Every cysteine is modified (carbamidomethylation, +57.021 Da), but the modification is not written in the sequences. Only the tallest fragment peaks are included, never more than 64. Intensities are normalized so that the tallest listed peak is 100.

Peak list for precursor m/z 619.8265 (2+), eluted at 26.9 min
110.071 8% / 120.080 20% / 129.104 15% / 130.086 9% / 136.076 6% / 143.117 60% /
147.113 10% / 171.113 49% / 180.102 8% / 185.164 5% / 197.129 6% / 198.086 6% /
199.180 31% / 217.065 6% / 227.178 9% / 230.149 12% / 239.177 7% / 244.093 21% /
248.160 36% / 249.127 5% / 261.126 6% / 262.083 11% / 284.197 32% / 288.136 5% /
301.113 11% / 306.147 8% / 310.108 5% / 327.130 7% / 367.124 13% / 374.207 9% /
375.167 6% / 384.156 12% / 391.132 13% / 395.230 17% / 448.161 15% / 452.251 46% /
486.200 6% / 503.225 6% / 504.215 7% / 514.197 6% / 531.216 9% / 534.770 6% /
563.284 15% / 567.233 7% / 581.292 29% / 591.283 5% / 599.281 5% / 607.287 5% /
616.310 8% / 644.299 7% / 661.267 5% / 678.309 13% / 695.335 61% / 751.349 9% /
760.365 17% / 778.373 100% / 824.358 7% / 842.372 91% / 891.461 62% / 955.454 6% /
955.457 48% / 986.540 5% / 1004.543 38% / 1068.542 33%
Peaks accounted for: 147.113 = y1 +K; 248.160 = y2 +T; 395.230 = y3 +F; 452.251 = y4 +G; 581.292 = y5 +E; 695.335 = y6 +N; 842.372 = y7 +M[Oxidation]; 955.454 = y8 +I; 1068.542 = y9 +L; 534.770 = y9^2+; 171.113 = b2 +AV; 284.197 = b3 +L; 129.104 = y1-H2O; 130.086 = y1-NH3; 230.149 = y2-H2O; 563.284 = y5-H2O; 678.309 = y6-NH3; 778.373 = y7-CH4SO; 824.358 = y7-H2O; 891.461 = y8-CH4SO; 1004.543 = y9-CH4SO; 143.117 = a2; 199.180 = internal LI-CO; 227.178 = internal LI; 244.093 = internal NE; 261.126 = internal IM[Oxidation]; 262.083 = internal M[Oxidation]N; 288.136 = internal GFT-H2O; 301.113 = internal NEG; 306.147 = internal GFT; 375.167 = internal IM[Oxidation]N; 504.215 = internal IM[Oxidation]NE; 120.080 = imm F
Putative IDs:
1. AVLIM[Oxidation]NEGFTK | very strong, 99%
PTMs: oxidation on M5 | Calculated monoisotopic mass: 1237.6377 Da | Backbone bonds with an ion: 9 of 10 | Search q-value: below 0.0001 | Source protein: Serpin family A member 1 (SERPINA1, A0A5F9CG30) | Organism: Oryctolagus cuniculus

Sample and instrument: The analysed material came from Oryctolagus cuniculus cuniculus. Sample details: strain: paternal line R; material: spermatozoa. Digestion of the proteins employed trypsin. Instrument | TripleTOF 5600.